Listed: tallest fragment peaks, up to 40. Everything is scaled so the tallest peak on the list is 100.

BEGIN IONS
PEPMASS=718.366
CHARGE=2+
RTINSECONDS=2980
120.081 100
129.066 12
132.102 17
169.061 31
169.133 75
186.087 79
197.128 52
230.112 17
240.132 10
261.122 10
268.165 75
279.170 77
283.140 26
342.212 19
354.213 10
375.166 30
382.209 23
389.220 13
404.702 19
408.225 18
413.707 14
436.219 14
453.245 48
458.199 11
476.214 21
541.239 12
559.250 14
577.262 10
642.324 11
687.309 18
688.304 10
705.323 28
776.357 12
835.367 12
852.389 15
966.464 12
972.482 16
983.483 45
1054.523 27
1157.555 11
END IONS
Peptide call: GQPVAPYNTTQFL
Assignment confidence: confident
Competing matches: nothing close
Modifications: none | Molecular formula: C66H98N16O20 | Cleavages seen: 6 of 12 | Order not shown by the fragments: G1-Q2, P6-Q11
Peak identities: [(120.08, "immonium F"), (186.09, "b2"), (279.17, "y2"), (169.13, "int. PV-CO"), (268.17, "int. PVA"), (197.13, "int. PV"), (453.25, "b5"), (983.48, "y8"), (169.06, "b2-NH3"), (375.17, "int. PYN"), (705.32, "int. PYNTTQ"), (1054.52, "y9"), (283.14, "b3"), (382.21, "b4"), (476.21, "int. PYNT"), (132.10, "y1"), (230.11, "int. TQ"), (436.22, "b5-NH3"), (389.22, "y3-H2O"), (966.46, "y8-NH3"), (642.32, "int. PVAPYN"), (1157.56, "b11"), (577.26, "int. PYNTT"), (261.12, "int. PY"), (354.21, "a4")]

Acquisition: The sample was taken from Homo sapiens. Frag. method: HCD.